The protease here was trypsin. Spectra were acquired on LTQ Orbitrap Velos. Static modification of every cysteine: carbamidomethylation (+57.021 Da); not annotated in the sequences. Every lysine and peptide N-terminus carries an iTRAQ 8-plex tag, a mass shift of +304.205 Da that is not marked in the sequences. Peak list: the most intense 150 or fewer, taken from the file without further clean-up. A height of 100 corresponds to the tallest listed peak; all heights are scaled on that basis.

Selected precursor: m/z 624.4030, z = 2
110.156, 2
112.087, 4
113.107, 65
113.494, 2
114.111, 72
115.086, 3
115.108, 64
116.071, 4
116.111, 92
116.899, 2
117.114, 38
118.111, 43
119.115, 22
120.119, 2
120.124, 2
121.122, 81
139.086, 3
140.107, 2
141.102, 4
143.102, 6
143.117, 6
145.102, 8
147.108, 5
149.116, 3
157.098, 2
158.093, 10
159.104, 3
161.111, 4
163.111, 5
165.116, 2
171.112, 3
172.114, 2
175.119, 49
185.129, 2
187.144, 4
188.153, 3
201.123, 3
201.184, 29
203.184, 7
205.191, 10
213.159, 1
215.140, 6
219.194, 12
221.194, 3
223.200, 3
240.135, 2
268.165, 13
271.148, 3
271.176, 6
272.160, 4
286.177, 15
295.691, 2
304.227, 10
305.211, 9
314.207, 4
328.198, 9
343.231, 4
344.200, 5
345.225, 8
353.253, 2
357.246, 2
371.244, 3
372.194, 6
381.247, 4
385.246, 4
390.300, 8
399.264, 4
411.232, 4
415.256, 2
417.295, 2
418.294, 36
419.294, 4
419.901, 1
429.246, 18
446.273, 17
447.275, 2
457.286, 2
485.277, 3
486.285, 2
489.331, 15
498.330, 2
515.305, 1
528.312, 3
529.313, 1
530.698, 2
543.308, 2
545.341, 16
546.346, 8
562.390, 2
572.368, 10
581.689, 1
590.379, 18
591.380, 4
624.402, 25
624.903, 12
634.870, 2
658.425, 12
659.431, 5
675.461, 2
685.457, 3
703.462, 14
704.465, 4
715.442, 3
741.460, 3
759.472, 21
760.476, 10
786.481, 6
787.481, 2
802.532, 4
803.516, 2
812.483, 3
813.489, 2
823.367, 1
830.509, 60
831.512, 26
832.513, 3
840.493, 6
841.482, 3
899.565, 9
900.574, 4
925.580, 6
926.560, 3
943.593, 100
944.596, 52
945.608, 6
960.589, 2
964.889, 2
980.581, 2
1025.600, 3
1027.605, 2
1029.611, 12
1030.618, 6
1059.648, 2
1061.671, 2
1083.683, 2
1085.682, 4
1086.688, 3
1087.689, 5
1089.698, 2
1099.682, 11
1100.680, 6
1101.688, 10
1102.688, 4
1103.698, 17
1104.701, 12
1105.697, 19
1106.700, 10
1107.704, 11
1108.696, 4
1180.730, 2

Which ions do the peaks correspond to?
175.12 is y1, 345.23 is y3, 446.27 is y4, 545.34 is y5, 658.43 is y6, 759.47 is y7, 830.51 is y8, 418.29 is b1, 489.33 is b2, 590.38 is b3, 703.46 is b4, 802.53 is b5, 158.09 is y1-17, 271.18 is y2-17, 328.20 is y3-17, 429.25 is y4-17, 528.31 is y5-17, 741.46 is y7-18, 572.37 is b3-18, 685.46 is b4-18, 390.30 is a1, 562.39 is a3, 624.40 is precursor^2, 143.12 is int. GI-28, 171.11 is int. GI, 187.14 is int. TL-28, 201.12 is int. VT, 213.16 is int. LV, 215.14 is int. TL, 268.17 is int. ATL-18, 272.16 is int. TGI, 286.18 is int. ATL, 314.21 is int. TLV, 385.25 is int. ATLV, 415.26 is int. TLVT, 112.09 is Imm-R-17, 305.21 is whole tag, 113.11 is reporter ion, 114.11 is reporter ion, 115.11 is reporter ion, 116.11 is reporter ion, 117.11 is reporter ion, 118.11 is reporter ion, 119.12 is reporter ion, 120.12 is reporter ion, 121.12 is reporter ion, 419.29 is b1 isotope, 447.28 is y4 isotope, 529.31 is y5-17 isotope, 546.35 is y5 isotope, 591.38 is b3 isotope, 624.90 is precursor^2 isotope, 659.43 is y6 isotope, 704.47 is b4 isotope, 760.48 is y7 isotope, 831.51 is y8 isotope, 832.51 is y8 2nd isotope

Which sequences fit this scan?
LATLVTGIR
Confidence in the match: 99%
Could also be: none in contention

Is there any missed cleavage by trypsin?
No, none.